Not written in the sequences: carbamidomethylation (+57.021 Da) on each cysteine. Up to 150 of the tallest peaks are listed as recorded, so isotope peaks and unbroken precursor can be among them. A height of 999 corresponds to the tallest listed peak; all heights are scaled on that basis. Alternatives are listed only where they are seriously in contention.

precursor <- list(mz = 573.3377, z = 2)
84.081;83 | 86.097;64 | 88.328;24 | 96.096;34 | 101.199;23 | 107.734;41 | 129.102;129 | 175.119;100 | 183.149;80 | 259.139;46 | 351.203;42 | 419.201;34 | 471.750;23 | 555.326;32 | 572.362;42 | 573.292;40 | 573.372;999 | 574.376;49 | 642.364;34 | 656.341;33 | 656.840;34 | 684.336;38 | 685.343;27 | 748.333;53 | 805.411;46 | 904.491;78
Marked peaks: 175.119 [y1], 555.326 [y5], 642.364 [y6], 805.411 [y7], 904.491 [y8], 84.081 [immonium K-NH3], 86.097 [immonium L/I]
Likeliest peptide: KIVYSPPVSR
Assignment confidence: very strong
Modified residues: none | Chemical formula: C53H88N14O14 | Calculated mass: 1144.6604 Da | Matched intensity: 20% | Bond coverage: 5 of 9 | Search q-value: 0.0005 | Protein match: quinol--cytochrome-c reductase (ASPBRDRAFT_40102, A0A1L9UTA2) | Residues: 181-190 | Organism: Aspergillus brasiliensis | Precursor neutral mass: 1144.661 Da | Order taken from the database: K1-I2, P6-S9

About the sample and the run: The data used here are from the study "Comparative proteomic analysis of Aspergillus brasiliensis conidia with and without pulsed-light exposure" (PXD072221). The biological material was derived from Aspergillus brasiliensis CBS 101740. The sample: strain: CBS 101740; material: conidia; treatment: pulsed light; dose: 1.24 J/cm2. Protein cleavage by trypsin. The mass spectrometer was Q Exactive HF.